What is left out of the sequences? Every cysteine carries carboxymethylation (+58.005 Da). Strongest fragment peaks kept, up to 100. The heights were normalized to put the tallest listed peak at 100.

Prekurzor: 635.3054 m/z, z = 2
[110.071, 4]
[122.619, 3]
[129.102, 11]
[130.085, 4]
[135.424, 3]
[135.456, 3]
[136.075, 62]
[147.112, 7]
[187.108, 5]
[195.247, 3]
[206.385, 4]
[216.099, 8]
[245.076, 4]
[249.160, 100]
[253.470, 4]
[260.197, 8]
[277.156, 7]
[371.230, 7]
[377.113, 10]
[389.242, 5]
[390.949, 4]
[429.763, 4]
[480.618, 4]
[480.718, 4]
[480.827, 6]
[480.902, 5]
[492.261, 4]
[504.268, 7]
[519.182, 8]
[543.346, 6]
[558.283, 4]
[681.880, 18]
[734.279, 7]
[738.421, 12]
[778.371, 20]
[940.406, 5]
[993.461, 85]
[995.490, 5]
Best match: YISQCIDEIK, 0.99
Modifications: only the fixed ones
Precursor error: +0.3 ppm
Explained intensity: 75%
Backbone bonds with an ion: 6 of 9
Organism: Homo sapiens
Fragment matches: 129.102 -> y(1)-H2O; 130.085 -> y(1)-NH3; 136.075 -> immonium Y; 147.112 -> y(1); 216.099 -> internal-SQ; 245.076 -> internal-DE; 249.160 -> a(2); 260.197 -> y(2); 277.156 -> b(2); 371.230 -> y(3)-H2O; 377.113 -> internal-SQC; 389.242 -> y(3); 504.268 -> y(4); 519.182 -> internal-CIDE; 778.371 -> y(6); 993.461 -> y(8)

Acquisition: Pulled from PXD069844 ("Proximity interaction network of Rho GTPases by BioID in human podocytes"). Species: Homo sapiens. The sample: material: immortalized podocytes, streptavidin pulldown. Digestion: trypsin. Analysis was carried out on Orbitrap Fusion.